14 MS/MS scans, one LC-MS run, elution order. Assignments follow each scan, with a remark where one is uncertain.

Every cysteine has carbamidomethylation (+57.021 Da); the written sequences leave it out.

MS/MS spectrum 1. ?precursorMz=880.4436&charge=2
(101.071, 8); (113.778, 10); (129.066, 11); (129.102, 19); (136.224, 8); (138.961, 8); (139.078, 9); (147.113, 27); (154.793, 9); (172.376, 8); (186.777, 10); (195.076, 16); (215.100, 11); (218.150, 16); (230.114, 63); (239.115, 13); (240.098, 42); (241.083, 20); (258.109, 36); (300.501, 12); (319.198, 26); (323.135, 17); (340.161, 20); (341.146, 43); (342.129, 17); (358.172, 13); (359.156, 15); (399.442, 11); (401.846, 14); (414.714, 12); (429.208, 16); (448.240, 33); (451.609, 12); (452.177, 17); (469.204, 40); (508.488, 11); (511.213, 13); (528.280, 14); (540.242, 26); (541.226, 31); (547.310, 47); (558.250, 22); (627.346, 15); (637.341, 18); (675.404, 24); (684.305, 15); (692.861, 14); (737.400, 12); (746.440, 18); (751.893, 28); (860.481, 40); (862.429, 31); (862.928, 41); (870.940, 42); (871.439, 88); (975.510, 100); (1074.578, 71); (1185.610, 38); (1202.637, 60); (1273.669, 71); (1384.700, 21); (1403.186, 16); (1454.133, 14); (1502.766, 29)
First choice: Q(+0.98)QTQAQVDNAKVETAK
Confidence: 0.60
Close rivals: QQ(+0.98)TQAQVDNAKVETAK, 0.35
The peaks do not settle the modification site.
Ion assignments (top candidate): Imm-Q 101.071; y1-H2O 129.102; y1 147.113; y2 218.150; a2 230.114; b2-H2O 240.098; b2-NH3 241.083; b2 258.109; y3 319.198; internal QTQ-H2O 340.161; b3-H2O 341.146; b3-NH3 342.129; internal QTQ 358.172; b3 359.156; internal QTQA 429.208; y4 448.240; b4-H2O 469.204; b5-H2O 540.242; b5-NH3 541.226; y5 547.310; b5 558.250; y12++ 637.341; y6 675.404; y13-NH3++ 692.861; y7 746.440; y14++ 751.893; y8 860.481; precursor-H2O++ 871.439; y9 975.510; y10 1074.578; y11-NH3 1185.610; y11 1202.637; y12 1273.669; y13-NH3 1384.700

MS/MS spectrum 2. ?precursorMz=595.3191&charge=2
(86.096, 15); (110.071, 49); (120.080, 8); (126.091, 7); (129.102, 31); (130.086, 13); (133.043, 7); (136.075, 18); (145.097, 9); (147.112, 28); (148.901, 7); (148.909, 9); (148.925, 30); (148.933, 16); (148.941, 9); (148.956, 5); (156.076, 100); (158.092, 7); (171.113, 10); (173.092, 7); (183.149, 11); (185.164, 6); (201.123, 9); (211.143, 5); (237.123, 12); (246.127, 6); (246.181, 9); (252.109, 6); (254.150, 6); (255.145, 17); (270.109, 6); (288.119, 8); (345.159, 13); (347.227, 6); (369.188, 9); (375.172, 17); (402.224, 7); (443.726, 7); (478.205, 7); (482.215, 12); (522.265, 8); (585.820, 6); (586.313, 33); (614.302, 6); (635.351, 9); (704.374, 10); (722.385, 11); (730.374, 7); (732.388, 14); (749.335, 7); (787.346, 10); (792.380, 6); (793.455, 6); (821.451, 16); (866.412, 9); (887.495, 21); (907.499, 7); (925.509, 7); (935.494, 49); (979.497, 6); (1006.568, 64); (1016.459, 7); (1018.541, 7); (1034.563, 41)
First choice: RTYTISVNVH
Confidence: 0.99
Theoretical neutral mass: 1188.6251 Da
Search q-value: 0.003
Ion assignments: Imm-L/I 86.096; Imm-H 110.071; Imm-Y 136.075; y1 156.076; internal IS 201.123; y2 255.145; y3 369.188; b7-H2O++ 402.224; b4 522.265; precursor-H2O++ 586.313; b5 635.351; b6-H2O 704.374; b6 722.385; a7 793.455; b7 821.451; a8 907.499; b8 935.494; a9 1006.568; b9 1034.563

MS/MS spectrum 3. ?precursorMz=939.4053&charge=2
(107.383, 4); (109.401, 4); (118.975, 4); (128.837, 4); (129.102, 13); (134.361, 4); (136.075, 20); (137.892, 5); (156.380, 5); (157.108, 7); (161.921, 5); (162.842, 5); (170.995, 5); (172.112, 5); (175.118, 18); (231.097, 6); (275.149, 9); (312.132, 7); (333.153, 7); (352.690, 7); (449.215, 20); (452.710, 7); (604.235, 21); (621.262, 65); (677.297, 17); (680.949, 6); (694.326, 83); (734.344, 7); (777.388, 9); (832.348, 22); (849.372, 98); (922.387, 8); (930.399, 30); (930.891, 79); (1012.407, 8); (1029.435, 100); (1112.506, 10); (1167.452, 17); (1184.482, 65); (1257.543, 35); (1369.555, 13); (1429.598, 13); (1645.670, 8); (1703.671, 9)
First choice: RYEGDLDGYDQGYGNR
Confidence: 0.90
Theoretical neutral mass: 1876.7976 Da
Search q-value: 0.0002
Ion assignments: Imm-Y 136.075; y1-H2O 157.108; y1 175.118; b3 449.215; b5-NH3 604.235; b5 621.262; y6-NH3 677.297; y6 694.326; b6 734.344; b7-NH3 832.348; b7 849.372; precursor-H2O++ 930.399; precursor-NH3++ 930.891; y9-NH3 1012.407; y9 1029.435; b10-NH3 1167.452; b10 1184.482; y11 1257.543; b12 1369.555; y13 1429.598; b15 1703.671

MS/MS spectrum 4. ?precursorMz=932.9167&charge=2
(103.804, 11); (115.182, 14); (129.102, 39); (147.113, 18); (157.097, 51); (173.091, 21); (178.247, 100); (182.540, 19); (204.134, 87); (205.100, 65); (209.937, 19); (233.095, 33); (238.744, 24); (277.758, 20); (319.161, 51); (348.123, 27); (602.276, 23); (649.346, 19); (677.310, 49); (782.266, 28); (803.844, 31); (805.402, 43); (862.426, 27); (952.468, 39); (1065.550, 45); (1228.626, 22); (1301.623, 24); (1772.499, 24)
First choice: TMDSDSYLFKGETAN(+0.98)GK
Confidence: 0.99
Theoretical neutral mass: 1863.8197 Da
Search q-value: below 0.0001
From protein: Uncharacterized protein (CUC04_06410, A0A2G9IH31)
Ion assignments: y1-H2O 129.102; y1 147.113; internal TA 173.091; y2 204.134; a2 205.100; b2 233.095; y3 319.161; b3 348.123; y6-H2O 602.276; y7 677.310; b7-H2O 782.266; y8 805.402; y9 952.468; y10 1065.550; y11 1228.626

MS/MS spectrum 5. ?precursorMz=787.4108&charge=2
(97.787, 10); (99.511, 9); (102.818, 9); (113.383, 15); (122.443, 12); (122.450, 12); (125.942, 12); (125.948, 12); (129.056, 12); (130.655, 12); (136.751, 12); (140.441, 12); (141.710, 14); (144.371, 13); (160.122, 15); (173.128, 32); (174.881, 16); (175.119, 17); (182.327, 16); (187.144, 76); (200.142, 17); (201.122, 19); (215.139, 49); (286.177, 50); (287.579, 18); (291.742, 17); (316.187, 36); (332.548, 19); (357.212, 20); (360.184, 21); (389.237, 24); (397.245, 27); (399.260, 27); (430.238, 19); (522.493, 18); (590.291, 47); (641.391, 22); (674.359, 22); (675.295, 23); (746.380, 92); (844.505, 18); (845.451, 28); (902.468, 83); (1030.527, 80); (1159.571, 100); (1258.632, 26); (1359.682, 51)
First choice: TITVEQGVGVGE(+14.02)TNR
Confidence: 0.85
Theoretical neutral mass: 1572.8107 Da
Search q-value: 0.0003
Ion assignments: internal TV-CO 173.128; y1 175.119; a2 187.144; internal TV 201.122; b2 215.139; b3 316.187; b4-H2O 397.245; y5 590.291; y7 746.380; y8 845.451; y9 902.468; y10 1030.527; y11 1159.571; y12 1258.632; y13 1359.682

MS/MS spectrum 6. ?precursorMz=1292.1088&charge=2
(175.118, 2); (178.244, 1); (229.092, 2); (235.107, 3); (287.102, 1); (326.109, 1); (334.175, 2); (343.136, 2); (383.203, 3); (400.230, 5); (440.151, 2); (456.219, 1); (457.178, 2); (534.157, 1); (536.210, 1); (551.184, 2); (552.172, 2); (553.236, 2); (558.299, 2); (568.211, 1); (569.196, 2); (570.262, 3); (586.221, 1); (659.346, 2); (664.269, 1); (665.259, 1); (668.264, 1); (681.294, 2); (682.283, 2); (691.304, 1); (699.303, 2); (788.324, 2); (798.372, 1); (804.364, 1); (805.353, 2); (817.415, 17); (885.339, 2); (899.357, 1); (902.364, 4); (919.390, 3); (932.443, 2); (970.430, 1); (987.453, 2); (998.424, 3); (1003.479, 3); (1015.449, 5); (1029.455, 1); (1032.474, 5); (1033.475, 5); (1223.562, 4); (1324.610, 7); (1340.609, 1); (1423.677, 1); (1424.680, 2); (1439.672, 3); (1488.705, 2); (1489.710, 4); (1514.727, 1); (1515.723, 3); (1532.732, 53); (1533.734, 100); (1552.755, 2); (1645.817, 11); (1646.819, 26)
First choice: none found

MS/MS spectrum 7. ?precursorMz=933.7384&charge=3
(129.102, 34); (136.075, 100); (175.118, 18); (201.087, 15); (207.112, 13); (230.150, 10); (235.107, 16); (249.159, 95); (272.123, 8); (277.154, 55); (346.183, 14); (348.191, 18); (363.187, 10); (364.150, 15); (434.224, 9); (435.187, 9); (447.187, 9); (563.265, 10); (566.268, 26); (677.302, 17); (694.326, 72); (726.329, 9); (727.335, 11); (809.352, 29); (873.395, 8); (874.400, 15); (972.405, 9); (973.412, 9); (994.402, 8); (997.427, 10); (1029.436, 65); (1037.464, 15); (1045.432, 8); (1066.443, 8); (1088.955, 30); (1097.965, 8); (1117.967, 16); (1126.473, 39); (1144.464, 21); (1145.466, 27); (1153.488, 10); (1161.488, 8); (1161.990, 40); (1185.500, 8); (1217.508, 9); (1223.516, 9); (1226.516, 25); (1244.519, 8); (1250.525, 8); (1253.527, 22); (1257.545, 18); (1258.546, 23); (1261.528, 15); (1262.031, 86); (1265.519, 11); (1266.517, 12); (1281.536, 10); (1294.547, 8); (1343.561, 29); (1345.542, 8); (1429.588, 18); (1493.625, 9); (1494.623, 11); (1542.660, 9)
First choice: AYLEAGGEPEKYQVM(+15.99)PDEEEEAFK and an aluminium ion in place of three protons (+23.958 Da), position not fixed by the fragments
Confidence: 0.35
Ion assignments: y1-H2O 129.102; Imm-Y 136.075; a2 207.112; b2 235.107; y2-NH3 277.154; b3 348.191; b19++ 1088.955; y18++ 1097.965; y19-NH3++ 1117.967; y19++ 1126.473; b20-H2O++ 1144.464; b20++ 1153.488; y20++ 1161.990; y21-H2O++ 1217.508; y21++ 1226.516; b22-H2O++ 1244.519; b22++ 1253.527; b14-NH3 1542.660

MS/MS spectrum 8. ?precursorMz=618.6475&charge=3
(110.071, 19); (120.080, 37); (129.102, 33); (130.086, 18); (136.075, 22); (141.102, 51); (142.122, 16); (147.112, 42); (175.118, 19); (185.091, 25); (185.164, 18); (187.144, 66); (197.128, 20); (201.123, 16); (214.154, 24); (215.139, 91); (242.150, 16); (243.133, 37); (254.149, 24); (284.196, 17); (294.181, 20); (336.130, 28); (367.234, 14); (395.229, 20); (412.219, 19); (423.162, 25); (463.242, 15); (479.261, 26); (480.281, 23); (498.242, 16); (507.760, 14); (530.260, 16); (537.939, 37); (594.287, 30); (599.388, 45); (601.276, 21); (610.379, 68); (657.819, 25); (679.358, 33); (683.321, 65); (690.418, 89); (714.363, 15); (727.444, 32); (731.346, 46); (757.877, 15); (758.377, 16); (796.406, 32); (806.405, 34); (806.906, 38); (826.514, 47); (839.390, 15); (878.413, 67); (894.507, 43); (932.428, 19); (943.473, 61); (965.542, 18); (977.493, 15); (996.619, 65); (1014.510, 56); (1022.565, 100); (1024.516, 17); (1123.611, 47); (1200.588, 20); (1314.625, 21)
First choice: IEPSINWAFLGQHEGR
Confidence: 0.99
Theoretical neutral mass: 1852.9220 Da
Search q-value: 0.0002
Ion assignments: Imm-H 110.071; Imm-F 120.080; y1 175.118; a2 215.139; b2 243.133; internal PSIN 412.219; y4 498.242; y9++ 507.760; y14+++ 537.939; y11++ 657.819; y6 683.321; y12++ 714.363; y13++ 757.877; y13++ isotope 758.377; y7 796.406; y14++ 806.405; y14++ isotope 806.906; y8 943.473; y9 1014.510; y10 1200.588; y11 1314.625

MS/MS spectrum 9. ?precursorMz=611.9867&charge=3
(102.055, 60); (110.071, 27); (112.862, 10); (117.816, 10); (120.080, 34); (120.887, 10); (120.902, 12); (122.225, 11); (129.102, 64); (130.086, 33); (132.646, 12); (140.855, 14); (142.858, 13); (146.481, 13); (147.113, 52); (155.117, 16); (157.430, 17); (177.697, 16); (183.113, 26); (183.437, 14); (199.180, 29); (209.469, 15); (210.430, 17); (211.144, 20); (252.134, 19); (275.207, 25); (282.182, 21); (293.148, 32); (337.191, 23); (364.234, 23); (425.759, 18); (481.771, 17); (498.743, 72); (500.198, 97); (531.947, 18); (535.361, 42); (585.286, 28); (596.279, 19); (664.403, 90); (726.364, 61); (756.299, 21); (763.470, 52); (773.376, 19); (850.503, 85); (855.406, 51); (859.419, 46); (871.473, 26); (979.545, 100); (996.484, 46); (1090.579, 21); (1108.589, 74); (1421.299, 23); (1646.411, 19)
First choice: (+26.02)-DKDDIIEESVEFLKK
Confidence: 0.85
Theoretical neutral mass: 1832.9408 Da
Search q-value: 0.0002
Ion assignments: Imm-E 102.055; Imm-F 120.080; y1-H2O 129.102; y1-NH3 130.086; y1 147.113; b2-H2O 252.134; y2 275.207; y7++ 425.759; b4 500.198; y4 535.361; y5 664.403; b6 726.364; y6 763.470; y7 850.503; b7 855.406; y8 979.545; y9-H2O 1090.579; y9 1108.589

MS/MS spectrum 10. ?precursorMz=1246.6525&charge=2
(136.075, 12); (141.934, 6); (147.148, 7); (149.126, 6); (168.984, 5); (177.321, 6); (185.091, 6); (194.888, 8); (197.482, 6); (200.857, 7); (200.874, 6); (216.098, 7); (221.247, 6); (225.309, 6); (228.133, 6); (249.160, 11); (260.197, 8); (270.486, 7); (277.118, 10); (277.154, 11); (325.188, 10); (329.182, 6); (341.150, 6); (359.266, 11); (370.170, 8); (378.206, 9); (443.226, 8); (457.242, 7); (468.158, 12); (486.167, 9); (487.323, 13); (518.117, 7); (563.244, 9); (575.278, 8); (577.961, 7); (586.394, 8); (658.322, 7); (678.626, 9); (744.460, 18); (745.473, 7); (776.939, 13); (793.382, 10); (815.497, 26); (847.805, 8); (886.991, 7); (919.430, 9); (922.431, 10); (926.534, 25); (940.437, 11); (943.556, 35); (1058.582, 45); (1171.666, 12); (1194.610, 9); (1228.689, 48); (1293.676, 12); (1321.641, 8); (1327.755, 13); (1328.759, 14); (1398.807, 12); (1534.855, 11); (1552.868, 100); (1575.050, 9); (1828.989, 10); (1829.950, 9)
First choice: LYTTGGAFEPGAVGLN(+0.98)QAGTVQVLK
Confidence: 0.98
Theoretical neutral mass: 2491.2959 Da
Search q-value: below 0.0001
Ion assignments: Imm-Y 136.075; internal TGG 216.098; internal VQ 228.133; a2 249.160; y2 260.197; internal FE 277.118; b2 277.154; internal PGAV 325.188; internal TVQ 329.182; y3 359.266; b3 378.206; y4 487.323; b6-H2O 575.278; y5 586.394; y7 744.460; y16++ 776.939; b8-H2O 793.382; y8 815.497; b9-H2O 922.431; y9-NH3 926.534; b9 940.437; y9 943.556; y10 1058.582; y11 1171.666; y12 1228.689; b14 1321.641; y13 1327.755; y13 isotope 1328.759; y14 1398.807; y16-H2O 1534.855; y16 1552.868; y18 1828.989

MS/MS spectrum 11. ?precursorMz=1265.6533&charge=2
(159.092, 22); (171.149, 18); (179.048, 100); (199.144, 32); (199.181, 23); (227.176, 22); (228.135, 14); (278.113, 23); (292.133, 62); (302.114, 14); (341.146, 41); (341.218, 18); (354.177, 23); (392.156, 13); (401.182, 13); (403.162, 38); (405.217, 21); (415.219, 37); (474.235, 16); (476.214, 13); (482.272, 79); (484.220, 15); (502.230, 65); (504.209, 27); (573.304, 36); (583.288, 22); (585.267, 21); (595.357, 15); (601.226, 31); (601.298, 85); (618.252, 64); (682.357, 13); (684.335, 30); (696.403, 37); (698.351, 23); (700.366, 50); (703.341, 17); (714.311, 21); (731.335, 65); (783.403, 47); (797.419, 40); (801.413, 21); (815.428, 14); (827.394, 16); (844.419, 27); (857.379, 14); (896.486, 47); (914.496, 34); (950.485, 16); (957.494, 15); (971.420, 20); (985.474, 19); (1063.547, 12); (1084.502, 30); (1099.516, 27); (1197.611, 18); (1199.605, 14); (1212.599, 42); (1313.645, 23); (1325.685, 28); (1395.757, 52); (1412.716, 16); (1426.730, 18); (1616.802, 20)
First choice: VVTDWVTIKPNAAPENYNILIC
Confidence: 0.90
Theoretical neutral mass: 2529.2937 Da
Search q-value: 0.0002
Ion assignments: Imm-W 159.092; a2 171.149; y1 179.048; b2 199.144; y2 292.133; internal PEN 341.146; internal NIL 341.218; internal PNAA 354.177; internal NYN 392.156; internal DWV 401.182; internal TDW 403.162; y3 405.217; b4 415.219; internal VTDW 502.230; internal PENY 504.209; a5 573.304; b5-H2O 583.288; b5 601.298; internal PENYN 618.252; b6-H2O 682.357; b6 700.366; internal PENYNI 731.335; b7-H2O 783.403; b7 801.413; b8-H2O 896.486; b8 914.496; b19++ 1063.547; b13 1395.757; y14 1616.802

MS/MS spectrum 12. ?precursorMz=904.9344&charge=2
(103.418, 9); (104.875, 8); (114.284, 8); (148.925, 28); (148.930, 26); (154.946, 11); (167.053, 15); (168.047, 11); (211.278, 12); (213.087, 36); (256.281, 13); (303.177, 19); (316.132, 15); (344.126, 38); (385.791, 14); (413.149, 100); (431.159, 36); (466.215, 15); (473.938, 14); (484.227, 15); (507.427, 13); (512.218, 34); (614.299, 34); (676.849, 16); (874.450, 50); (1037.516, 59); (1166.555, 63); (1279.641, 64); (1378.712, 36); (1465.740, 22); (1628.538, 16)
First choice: (+26.02)-EGMSVLEYFISSHGAR
Confidence: 0.90
Theoretical neutral mass: 1807.8563 Da
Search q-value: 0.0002
From protein: DNA-directed RNA polymerase subunit beta' (rpoC, A0A2G9IHY2)
Ion assignments: b2 213.087; y3 303.177; a3 316.132; b3 344.126; b4-H2O 413.149; b4 431.159; b5-H2O 512.218; y6 614.299; y8 874.450; y9 1037.516; y10 1166.555; y11 1279.641; y12 1378.712; y13 1465.740

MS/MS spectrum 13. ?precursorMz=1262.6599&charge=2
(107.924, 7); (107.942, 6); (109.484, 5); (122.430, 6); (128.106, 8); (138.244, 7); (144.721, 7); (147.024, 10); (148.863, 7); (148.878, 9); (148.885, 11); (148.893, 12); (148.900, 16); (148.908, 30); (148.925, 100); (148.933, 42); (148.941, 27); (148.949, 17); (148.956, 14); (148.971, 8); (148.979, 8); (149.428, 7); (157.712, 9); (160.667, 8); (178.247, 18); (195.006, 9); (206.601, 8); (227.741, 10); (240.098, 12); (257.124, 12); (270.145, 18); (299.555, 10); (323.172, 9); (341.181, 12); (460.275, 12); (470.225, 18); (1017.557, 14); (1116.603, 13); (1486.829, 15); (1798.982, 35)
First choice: (+42.01)-INAEQQPSQSLGIVLESVEALEK
Confidence: 0.40
Ion assignments: a1 128.106; b2 270.145; b3-H2O 323.172; b3 341.181; y4 460.275; b4 470.225; y9 1017.557; y10 1116.603; y14 1486.829; y17 1798.982

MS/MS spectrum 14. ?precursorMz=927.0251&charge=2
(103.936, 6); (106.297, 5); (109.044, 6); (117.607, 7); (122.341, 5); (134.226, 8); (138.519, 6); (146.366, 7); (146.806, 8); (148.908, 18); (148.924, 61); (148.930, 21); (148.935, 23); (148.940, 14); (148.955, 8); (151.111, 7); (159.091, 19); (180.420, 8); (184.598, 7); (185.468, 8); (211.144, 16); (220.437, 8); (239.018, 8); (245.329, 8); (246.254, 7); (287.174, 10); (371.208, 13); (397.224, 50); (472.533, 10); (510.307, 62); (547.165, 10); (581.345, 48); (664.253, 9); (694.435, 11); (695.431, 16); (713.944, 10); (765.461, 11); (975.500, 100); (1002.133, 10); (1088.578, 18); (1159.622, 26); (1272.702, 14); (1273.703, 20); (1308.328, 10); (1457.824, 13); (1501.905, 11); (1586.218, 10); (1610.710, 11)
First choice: (+26.02)-ALWLAIALPGAGQIYNR
Confidence: 0.40
Ion assignments: Imm-W 159.091; b2 211.144; internal WLA 371.208; b3 397.224; b4 510.307; b5 581.345; b6 694.435; b7 765.461; y9 975.500; y10 1088.578; y11 1159.622; y12 1272.702; y12 isotope 1273.703

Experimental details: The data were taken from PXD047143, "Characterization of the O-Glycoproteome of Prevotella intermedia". Biological source: Prevotella intermedia ATCC 25611 = DSM 20706. Conditions of this sample: strain: ATCC 25611. Proteins were cut into peptides with trypsin. Which instrument? Orbitrap Fusion Lumos.